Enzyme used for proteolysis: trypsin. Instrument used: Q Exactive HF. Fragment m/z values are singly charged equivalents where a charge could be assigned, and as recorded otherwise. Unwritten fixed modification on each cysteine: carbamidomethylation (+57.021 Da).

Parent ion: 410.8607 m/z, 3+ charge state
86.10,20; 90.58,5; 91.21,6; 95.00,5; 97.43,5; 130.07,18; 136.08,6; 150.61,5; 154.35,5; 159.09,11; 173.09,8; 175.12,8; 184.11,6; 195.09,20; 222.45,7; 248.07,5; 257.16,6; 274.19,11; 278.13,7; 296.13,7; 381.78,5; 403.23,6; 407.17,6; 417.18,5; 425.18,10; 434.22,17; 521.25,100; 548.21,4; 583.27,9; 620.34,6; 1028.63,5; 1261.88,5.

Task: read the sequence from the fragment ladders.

At charge 3+, a precursor m/z of 410.8607 gives a neutral mass of 1229.560 Da.

y series, read from the C-terminus, starting from water plus a proton (19.018):
y1 175.12: +156.10 = R
y2 274.19: +99.07 = V
y3 434.22: +160.03 = C(+57.02)
y4 521.25: +87.03 = S
The whole peptide (MH+) lies 709.32 above the last y ion, matching unidentified residues

b fragments, read from the N-terminus, starting with one proton (1.007):
b2 195.09: +194.08 = maybe G + H; order not shown
b3 296.13: +101.04 = T
b4 425.18: +129.05 = E

Given the precursor mass, the b ion at 425.18 and the y ion at 521.25 break bonds that are 285.14 apart: maybe E + R, or V + W; order not shown

These steps get as far as [gap 194.08]TE[gap 285.14]SCVR, leaving the gaps open.

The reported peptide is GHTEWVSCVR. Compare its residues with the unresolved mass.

The gap of 194.08 is GH, calculated 194.080.
The gap of 285.14 is WV, calculated 285.148.
Total: 1229.561 Da calculated, 1229.560 Da from the precursor.

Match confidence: high
Marked peaks:
| m/z | ion |
|---|---|
| 521.25 | y4+ |
| 195.09 | b2+ |
| 434.22 | y3+ |
| 274.19 | y2+ |
| 159.09 | imm. W |
| 425.18 | b4+ |
| 175.12 | y1+ |
| 296.13 | b3+ |
| 278.13 | b3-H2O+ |
| 257.16 | y2-NH3+ |
| 407.17 | b4-H2O+ |
| 248.07 | int. SC |
| 417.18 | int. TEW |